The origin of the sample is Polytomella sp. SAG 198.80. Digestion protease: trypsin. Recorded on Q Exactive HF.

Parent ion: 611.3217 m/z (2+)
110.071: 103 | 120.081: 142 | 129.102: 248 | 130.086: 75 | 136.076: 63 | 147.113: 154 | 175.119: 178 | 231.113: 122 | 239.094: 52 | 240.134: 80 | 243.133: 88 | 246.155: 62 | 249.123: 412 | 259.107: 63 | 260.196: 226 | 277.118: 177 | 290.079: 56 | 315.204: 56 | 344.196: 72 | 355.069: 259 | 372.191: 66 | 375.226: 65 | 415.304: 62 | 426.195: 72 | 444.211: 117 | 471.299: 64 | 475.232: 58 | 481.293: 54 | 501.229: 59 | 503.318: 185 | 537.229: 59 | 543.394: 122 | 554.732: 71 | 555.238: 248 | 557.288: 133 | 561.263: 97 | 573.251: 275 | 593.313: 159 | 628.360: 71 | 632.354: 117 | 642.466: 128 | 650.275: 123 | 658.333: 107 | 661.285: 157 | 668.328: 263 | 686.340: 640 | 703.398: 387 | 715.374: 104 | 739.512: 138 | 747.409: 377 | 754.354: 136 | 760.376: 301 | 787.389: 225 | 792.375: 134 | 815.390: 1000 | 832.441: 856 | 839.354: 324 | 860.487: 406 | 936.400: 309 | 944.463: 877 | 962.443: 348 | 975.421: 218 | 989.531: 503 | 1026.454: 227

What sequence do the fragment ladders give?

Precursor at m/z 611.3217 and 2+, hence neutral mass 1220.629 Da.

y series from the C-terminal end, starting value H2O + H+ (19.018):
y1 147.113: +128.095 = K
y2 260.196: +113.083 = L/I
y3 375.226: +115.030 = D
y4 503.318: +128.092 = K
y5 632.354: +129.036 = E
y6 703.398: +71.044 = A
y7 832.441: +129.043 = E
What is left from the last y ion to MH+: 389.20 = residues left unassigned

Series: b; read from: N-terminus; start: a proton (1.007):
b2 277.118: +276.111 = tentatively E + F, order unknown
b ion 962.443: +685.325 = residues left unassigned
Step from the last b ion to MH+ less water: 241.18 = tentatively K + L/I, order unknown

b 277.118 plus y 832.441 differs from the neutral mass plus two protons by 113.08 = L/I

Reading, N- to C-terminus: <gap 276.111>LEAEKDLK (unresolved stretches are given as masses). Each L may be isoleucine.

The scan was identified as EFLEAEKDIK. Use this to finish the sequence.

EF accounts for the 276.111 gap (calc. 276.111).
Whole peptide: calculated 1220.629 Da, measured 1220.629.

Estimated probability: 0.99
Marked peaks: 120.081 F immonium | 129.102 y1-H2O | 130.086 y1-NH3 | 147.113 y1 | 249.123 a2 | 259.107 b2-H2O | 260.196 y2 | 277.118 b2 | 372.191 b3-H2O | 375.226 y3 | 444.211 int. AEKD | 501.229 b4-H2O | 503.318 y4 | 632.354 y5 | 703.398 y6 | 832.441 y7 | 962.443 b8